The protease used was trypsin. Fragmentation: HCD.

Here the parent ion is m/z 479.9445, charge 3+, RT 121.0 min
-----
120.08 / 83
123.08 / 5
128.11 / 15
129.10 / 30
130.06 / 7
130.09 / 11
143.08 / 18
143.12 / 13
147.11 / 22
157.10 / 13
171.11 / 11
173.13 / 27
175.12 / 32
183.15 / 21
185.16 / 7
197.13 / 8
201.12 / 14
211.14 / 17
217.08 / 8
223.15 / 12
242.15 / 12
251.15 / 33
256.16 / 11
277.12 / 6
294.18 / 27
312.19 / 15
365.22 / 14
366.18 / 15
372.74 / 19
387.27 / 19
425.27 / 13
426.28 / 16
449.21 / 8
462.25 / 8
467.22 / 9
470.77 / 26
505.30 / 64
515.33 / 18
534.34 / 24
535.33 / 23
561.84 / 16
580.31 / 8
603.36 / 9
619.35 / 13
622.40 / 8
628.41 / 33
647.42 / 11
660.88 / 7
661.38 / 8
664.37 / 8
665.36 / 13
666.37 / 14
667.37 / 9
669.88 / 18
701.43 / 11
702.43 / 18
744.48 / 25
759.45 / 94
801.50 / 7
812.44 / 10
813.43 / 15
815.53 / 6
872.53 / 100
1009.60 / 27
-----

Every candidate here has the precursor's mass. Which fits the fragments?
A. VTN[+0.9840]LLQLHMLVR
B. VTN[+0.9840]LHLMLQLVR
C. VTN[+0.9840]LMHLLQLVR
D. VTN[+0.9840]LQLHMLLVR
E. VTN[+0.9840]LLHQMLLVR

B, that is, VTN[+0.9840]LHLMLQLVR. Matched b and y fragment ions: 8 for A, 13 for B, 11 for C, 8 for D and 9 for E.

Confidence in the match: confident
Fragment ions: a2 173.13 | y1 175.12 | b2 201.12 | internal TN[+0.9840] 217.08 | internal LH-CO 223.15 | internal LQ 242.15 | internal LH 251.15 | internal N[+0.9840]LH 366.18 | y3 387.27 | b8^2 462.25 | internal TN[+0.9840]LH 467.22 | y8^2 505.30 | y4 515.33 | y9^2 561.84 | y10^2 619.35 | y5 628.41 | y11-H2O^2 660.88 | y11-H2O^2 13C 661.38 | y11^2 669.88 | y6 759.45 | y7 872.53 | y8 1009.60